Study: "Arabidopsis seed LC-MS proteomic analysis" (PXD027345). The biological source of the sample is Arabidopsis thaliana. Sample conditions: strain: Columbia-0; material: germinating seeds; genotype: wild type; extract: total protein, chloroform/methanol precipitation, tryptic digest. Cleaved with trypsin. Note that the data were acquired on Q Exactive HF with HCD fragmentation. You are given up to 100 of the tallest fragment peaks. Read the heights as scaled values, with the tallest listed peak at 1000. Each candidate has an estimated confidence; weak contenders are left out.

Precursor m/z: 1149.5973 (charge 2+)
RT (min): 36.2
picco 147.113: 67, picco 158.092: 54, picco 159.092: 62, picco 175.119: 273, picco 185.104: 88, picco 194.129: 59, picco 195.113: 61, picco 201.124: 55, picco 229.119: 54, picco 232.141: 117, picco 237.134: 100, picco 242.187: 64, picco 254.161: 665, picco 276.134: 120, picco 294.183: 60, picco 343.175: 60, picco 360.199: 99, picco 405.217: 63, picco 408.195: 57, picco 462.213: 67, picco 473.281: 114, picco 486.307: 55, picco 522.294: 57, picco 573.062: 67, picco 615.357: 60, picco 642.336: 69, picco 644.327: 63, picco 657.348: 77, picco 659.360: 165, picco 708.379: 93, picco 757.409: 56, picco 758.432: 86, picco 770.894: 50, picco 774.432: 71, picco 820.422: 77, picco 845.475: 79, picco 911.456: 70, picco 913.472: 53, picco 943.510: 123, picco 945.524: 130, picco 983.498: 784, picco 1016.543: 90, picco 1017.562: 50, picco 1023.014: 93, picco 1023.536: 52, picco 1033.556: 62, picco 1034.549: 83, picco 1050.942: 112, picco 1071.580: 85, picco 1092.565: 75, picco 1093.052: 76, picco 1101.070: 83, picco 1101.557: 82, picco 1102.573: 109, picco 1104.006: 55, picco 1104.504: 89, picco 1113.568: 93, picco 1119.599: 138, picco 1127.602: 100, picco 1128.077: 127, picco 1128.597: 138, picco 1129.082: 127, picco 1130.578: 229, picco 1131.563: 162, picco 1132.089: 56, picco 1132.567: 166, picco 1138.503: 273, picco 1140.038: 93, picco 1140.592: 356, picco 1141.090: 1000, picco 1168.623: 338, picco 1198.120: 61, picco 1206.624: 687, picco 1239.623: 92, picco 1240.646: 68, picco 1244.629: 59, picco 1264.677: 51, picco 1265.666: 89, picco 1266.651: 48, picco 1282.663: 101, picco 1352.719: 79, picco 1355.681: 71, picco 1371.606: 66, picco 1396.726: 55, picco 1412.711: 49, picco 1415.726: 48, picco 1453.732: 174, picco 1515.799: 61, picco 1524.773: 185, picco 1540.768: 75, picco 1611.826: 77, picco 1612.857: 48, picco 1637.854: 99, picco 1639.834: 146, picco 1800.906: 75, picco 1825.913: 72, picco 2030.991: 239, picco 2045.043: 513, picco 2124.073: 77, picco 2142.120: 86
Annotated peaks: {"175.119": "y1 +R", "232.141": "y2 +G", "360.199": "y3 +Q", "473.281": "y4 +L", "659.360": "y5 +W", "758.432": "y6 +V", "943.510": "y8 +GQ", "1071.580": "y9 +Q", "1168.623": "y10 +P", "1282.663": "y11 +N", "1396.726": "y12 +N", "1453.732": "y13 +G", "1524.773": "y14 +A", "1637.854": "y15 +L", "1800.906": "y16 +Y", "2045.043": "y18 +PF", "1023.014": "y18++", "1101.070": "y19++ +R", "254.161": "b2 +PR", "774.432": "b6", "845.475": "b7 +A", "1016.543": "b9 +GN", "1130.578": "b10 +N", "1355.681": "b12 +PQ", "1412.711": "b13 +G", "1540.768": "b14 +Q", "770.894": "b14++", "1639.834": "b15 +V", "820.422": "b15++", "1825.913": "b16 +W", "913.472": "b16++", "2124.073": "b19 +LQG", "158.092": "y1-NH3", "343.175": "y3-NH3", "642.336": "y5-NH3", "1092.565": "y19-NH3++", "237.134": "b2-NH3", "644.327": "b5-NH3", "757.409": "b6-NH3", "1102.573": "a10", "1140.592": "precursor-H2O++", "1141.090": "precursor-NH3++", "405.217": "internal YLAG", "408.195": "internal PFY", "159.092": "immonium W"}
Suggested sequence: PRPFYLAGNNPQGQVWLQGR
Estimated probability: 0.99
Other candidates: none close
Chemical formula: C105H156N32O27 | Monoisotopic mass: 2297.1818 Da | Mass error: -0.7 ppm | Matched intensity: 52% | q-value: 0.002 | Peptide ends: one end was not made by the enzyme | Residues whose order the peaks leave open: P3-F4